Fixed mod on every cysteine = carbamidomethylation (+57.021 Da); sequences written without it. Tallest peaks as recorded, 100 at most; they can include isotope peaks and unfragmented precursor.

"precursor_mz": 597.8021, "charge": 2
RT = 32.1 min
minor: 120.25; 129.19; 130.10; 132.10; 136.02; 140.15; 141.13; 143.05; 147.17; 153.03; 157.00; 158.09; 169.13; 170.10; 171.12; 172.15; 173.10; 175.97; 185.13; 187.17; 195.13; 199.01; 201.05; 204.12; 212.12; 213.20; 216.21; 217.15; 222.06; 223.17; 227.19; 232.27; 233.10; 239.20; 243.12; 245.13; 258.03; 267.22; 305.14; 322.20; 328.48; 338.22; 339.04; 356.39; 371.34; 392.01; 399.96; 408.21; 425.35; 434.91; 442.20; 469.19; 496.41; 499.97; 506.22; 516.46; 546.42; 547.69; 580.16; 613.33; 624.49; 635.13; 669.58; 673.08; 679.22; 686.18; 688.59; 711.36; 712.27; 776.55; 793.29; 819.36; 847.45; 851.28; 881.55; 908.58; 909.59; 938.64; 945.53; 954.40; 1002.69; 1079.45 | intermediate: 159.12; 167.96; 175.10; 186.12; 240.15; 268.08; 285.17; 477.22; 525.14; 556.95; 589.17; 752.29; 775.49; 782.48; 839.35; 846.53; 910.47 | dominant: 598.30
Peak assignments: y1 at 175.10, y2 at 322.20, y4 at 506.22, y6 at 752.29, y7 at 839.35, y8 at 910.47, b2 at 186.12, b3 at 285.17, y2-NH3 at 305.14, b3-H2O at 267.22, b3-NH3 at 268.08, b4-H2O at 338.22, a2 or y1-NH3 at 158.09, p-H2O²⁺ at 589.17
Peptide candidates: {"QGVASVM[+15.9949]AIM[+15.9949]R": "99%"}
Theoretical neutral mass: 1193.5897 Da
Matched intensity: 24%
Bonds covered: 7 of 10
From protein: Choloylglycine hydrolase, putative (MSMEG_5454, A0R3F5)
Position in protein: 231-241
Measured neutral mass: 1193.590 Da
Residues the ladder does not order: Q1-G2, V6-M7, A8-I9

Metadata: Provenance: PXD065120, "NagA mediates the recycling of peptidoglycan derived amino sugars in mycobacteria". Sample origin: Mycolicibacterium smegmatis. Conditions of this sample: material: whole cells; medium: Middlebrook 7H9; time: mid-exponential phase (OD600 0.8); genotype: wild type. Proteolytic enzyme: trypsin. Recorded on Orbitrap Fusion. Expect fragment mass errors of up to 0.5 m/z.